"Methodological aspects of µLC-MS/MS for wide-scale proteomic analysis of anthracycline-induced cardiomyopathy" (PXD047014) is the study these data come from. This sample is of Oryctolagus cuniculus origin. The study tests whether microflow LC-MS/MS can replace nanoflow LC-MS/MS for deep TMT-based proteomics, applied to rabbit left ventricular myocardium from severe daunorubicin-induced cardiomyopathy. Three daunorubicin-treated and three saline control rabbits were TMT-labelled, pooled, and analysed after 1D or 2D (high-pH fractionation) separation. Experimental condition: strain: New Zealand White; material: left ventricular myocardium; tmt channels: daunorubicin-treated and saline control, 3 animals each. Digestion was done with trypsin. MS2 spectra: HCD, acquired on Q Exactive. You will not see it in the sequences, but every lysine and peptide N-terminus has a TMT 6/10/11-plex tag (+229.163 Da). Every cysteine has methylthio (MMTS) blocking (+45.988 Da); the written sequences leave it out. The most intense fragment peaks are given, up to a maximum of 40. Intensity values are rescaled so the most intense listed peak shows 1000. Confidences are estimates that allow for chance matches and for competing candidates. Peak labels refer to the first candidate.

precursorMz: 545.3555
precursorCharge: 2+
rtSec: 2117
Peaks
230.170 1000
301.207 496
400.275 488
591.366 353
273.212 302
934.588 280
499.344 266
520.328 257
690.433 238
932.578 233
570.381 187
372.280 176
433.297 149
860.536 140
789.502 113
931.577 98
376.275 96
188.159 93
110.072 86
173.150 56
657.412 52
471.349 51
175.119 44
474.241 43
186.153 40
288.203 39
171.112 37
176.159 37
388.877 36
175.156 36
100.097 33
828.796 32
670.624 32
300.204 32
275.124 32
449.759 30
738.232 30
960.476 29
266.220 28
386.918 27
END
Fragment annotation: 376.275 = y(1) +K, 433.297 = y(2) +G, 520.328 = y(3) +S, 591.366 = y(4) +A, 690.433 = y(5) +V, 789.502 = y(6) +V, 301.207 = b(1) +A, 400.275 = b(2) +V, 499.344 = b(3) +V, 570.381 = b(4) +A, 657.412 = b(5) +S, 273.212 = a(1), 372.280 = a(2), 471.349 = a(3), 171.112 = internal-VA, 230.170 = cleaved tag
Ranked matches:
1. AVVASGK, 99%
PTMs: only the fixed ones; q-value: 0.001; Organism: Oryctolagus cuniculus; Precursor neutral mass: 1088.696 Da